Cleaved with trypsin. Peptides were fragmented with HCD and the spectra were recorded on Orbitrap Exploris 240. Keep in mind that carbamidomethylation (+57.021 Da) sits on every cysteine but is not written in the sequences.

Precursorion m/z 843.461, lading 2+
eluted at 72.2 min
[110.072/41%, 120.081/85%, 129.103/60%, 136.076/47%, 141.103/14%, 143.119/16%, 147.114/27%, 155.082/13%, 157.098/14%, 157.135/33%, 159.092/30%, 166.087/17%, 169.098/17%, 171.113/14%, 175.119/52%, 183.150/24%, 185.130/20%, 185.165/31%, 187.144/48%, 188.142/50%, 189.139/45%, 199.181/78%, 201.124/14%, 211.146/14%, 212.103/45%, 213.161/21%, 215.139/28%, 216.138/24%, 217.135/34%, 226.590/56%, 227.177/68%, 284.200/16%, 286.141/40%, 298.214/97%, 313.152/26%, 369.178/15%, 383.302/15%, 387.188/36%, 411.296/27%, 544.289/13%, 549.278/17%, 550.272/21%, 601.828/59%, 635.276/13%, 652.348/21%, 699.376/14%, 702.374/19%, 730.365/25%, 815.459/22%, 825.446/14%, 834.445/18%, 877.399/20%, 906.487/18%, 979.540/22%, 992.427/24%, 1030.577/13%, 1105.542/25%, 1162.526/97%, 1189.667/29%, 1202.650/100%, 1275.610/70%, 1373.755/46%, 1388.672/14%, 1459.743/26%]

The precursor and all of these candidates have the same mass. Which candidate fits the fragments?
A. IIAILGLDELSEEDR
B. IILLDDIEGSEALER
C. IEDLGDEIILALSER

A; IIAILGLDELSEEDR.

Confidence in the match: 99%
Peak identities: 1162.526 (y10), 298.214 (b3), 199.181 (a2), 1275.610 (y11), 227.177 (b2), 175.119 (y1), 286.141 (GLD internal), 411.296 (b4), 1459.743 (y13), 730.365 (y13^2), 992.427 (y8), 877.399 (y7), 834.445 (prec-H2O^2), 284.200 (ILG internal), 383.302 (a4), 1388.672 (y12), 635.276 (y5)